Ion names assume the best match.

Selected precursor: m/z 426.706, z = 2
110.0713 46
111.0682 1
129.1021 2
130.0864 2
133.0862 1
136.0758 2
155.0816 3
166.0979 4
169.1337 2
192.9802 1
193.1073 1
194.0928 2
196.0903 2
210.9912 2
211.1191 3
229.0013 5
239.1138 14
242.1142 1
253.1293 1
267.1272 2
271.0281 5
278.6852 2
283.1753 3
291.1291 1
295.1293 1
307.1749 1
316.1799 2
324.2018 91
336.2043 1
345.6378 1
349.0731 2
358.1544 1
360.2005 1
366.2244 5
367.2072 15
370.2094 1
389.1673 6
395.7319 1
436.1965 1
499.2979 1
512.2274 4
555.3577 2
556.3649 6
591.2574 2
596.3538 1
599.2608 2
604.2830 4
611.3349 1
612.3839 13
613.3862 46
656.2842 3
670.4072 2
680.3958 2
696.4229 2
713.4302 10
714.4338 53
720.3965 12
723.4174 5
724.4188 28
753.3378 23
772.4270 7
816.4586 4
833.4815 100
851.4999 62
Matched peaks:
110.0713 → immonium H
169.1337 → a2+
291.1291 → y6-H2O++
358.1544 → y3+
512.2274 → y5+
599.2608 → y6+
656.2842 → y7+
753.3378 → y8+
Rank 1: VPGSPGHAM (strong)
Elemental formula: C36H57N11O11S | Share of listed intensity explained: 13% | Backbone bonds with an ion: 5 of 8 | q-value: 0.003 | Protein match: Tyrosine-protein phosphatase non-receptor type 18 (PTPN18, Q99952) | Stretches of unproven order: P5-G6, H7-M9

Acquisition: In terms of species, the sample is from Homo sapiens. Proteolytic digestion was not part of the sample preparation. The experiment used Orbitrap Ascend as its mass spectrometer.